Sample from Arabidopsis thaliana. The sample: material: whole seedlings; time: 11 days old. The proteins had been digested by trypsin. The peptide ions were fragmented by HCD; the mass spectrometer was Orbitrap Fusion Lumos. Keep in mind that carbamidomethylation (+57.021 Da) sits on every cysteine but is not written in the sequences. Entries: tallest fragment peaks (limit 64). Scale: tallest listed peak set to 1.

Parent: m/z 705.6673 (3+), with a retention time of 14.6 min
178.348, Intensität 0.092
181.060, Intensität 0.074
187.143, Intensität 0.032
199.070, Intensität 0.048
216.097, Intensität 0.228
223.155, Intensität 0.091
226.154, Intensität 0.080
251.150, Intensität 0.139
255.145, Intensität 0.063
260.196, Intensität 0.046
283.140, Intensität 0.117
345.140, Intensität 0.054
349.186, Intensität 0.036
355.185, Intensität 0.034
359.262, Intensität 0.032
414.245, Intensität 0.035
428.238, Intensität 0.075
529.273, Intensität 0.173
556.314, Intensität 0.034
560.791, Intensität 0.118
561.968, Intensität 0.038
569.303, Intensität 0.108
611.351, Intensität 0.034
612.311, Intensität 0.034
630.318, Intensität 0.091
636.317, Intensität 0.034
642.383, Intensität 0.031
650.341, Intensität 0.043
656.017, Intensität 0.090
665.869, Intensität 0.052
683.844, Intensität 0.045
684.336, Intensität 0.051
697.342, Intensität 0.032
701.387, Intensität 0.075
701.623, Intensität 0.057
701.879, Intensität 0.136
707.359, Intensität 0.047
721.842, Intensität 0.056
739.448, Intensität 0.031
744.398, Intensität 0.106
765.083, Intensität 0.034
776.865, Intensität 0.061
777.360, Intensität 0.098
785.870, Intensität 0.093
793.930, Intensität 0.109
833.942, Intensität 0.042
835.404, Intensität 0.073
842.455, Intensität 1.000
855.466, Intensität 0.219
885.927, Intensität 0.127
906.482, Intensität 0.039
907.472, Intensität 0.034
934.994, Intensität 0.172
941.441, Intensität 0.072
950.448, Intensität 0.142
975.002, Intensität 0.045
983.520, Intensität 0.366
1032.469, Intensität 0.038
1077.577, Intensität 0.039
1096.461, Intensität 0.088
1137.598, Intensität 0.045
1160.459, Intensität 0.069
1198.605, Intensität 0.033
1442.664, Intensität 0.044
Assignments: y2 +LK (260.196), y3 +V (359.262), y5 +HD (611.351), y6 +K (739.448), y8 +ED (983.520), y10 +NT (1198.605), y12 +DE (1442.664), y12²⁺ (721.842), y13²⁺ +Q (785.870), y14²⁺ +V (835.404), y15²⁺ +T (885.927), y16²⁺ +E (950.448), b2 +SQ (216.097), b3 +E (345.140), y13-H2O²⁺ (776.865), y13-NH3²⁺ (777.360), y16-H2O²⁺ (941.441), b2-NH3 (199.070)
Sequences that fit:
1) SQETVQDENTEDKHDVLK	0.99
Modified residues: none
Calculated mass: 2113.9764 Da
Matched intensity: 28%
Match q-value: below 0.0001
Observed mass: 2113.980 Da
Order not fixed by the main ion series: S1-Q2, D7-E8, N9-T10, E11-D12, H14-D15, L17-K18